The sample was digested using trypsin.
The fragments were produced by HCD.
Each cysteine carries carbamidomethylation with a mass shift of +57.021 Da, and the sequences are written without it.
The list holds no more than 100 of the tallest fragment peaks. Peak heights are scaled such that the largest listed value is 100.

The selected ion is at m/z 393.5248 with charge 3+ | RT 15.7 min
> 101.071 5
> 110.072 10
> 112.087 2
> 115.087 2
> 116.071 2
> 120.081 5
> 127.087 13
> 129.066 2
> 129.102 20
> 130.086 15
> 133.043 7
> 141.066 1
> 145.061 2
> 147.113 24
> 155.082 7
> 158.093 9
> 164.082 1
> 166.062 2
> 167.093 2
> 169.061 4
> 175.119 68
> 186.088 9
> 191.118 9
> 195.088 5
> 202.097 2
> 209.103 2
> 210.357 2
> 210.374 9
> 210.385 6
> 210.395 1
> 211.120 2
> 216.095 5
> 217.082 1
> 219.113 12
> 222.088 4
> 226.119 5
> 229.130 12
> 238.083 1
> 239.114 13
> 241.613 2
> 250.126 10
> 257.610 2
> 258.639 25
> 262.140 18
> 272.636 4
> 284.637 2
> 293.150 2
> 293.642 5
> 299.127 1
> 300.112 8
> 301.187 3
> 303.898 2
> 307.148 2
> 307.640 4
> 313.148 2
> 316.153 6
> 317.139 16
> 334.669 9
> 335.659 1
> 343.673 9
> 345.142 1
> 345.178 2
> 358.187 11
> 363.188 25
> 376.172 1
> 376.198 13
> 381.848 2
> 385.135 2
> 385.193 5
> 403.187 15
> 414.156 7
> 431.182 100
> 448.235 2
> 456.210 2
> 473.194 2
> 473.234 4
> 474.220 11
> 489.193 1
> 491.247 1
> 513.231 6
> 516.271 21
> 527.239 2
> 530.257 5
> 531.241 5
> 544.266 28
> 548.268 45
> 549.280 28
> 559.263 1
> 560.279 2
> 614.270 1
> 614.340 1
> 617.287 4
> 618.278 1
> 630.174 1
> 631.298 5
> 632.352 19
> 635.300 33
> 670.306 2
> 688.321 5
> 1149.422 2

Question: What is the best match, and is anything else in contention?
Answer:
1) CRNLSGQTDK	99%

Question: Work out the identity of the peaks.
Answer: Imm-Q (101.071), Imm-R-17 (112.087), y_1-18 (129.102), y_1-17 (130.086), a_1 (133.043), internal SG (145.061), y_1 (147.113), internal GQ-28 (158.093), internal GQ (186.088), b_3(2+) (216.095), internal TD (217.082), y_2 (262.140), b_4(2+) (272.636), b_2-18 (299.127), b_2-17 (300.112), b_5-18(2+) (307.148), b_5-17(2+) (307.640), b_5(2+) (316.153), b_2 (317.139), b_6-18(2+) (335.659), internal QTD (345.142), y_3-18 (345.178), y_3 (363.188), a_3 (403.187), b_3-17 (414.156), b_3 (431.182), y_4-18 (473.234), y_4-17 (474.220), y_4 (491.247), a_4 (516.271), b_4-17 (527.239), y_5-18 (530.257), y_5-17 (531.241), b_4 (544.266), y_5 (548.268), b_5-17 (614.270), y_6-18 (617.287), y_6-17 (618.278), b_5 (631.298), y_6 (635.300), b_6-18 (670.306), b_6 (688.321)

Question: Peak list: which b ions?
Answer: b2, b3, b4, b5 and b6.